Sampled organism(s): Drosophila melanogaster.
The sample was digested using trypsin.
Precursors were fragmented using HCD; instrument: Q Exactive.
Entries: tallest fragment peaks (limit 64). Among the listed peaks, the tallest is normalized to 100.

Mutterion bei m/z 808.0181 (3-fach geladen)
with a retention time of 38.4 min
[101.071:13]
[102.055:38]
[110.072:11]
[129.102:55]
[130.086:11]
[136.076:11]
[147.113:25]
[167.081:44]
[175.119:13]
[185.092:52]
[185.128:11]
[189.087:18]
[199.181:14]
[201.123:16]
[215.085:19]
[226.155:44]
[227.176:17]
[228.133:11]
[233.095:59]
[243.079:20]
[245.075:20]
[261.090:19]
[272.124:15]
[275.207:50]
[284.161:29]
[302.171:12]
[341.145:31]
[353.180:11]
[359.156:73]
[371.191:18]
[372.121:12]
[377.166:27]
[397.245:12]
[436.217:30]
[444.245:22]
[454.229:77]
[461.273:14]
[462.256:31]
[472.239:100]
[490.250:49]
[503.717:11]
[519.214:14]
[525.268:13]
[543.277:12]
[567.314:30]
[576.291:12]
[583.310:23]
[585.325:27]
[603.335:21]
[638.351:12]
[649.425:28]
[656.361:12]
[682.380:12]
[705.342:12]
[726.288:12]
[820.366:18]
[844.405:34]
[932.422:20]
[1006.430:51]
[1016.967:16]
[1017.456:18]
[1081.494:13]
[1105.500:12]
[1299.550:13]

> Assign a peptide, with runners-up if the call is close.
  EMETDEPKIEDVGEDEDADKK - very high

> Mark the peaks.
147.113 [y1 +K] | 275.207 [y2 +K] | 461.273 [y4 +AD] | 705.342 [y6 +ED] | 820.366 [y7 +D] | 1006.430 [y9 +GE] | 503.717 [y9++] | 1105.500 [y10 +V] | 844.405 [y15++] | 1016.967 [y18++ +TDE] | 1081.494 [y19++ +E] | 261.090 [b2 +EM] | 129.102 [y1-H2O] | 130.086 [y1-NH3] | 444.245 [y4-NH3] | 243.079 [b2-H2O] | 372.121 [b3-H2O] | 1299.550 [b11-H2O] | 102.055 [a1] | 233.095 [a2] | 272.124 [int DVG] | 583.310 [int PKIED] | 682.380 [int PKIEDV]

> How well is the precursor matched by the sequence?
That is an error of -2.2 ppm, since the calculated m/z is 808.0198.

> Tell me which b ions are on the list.
b2.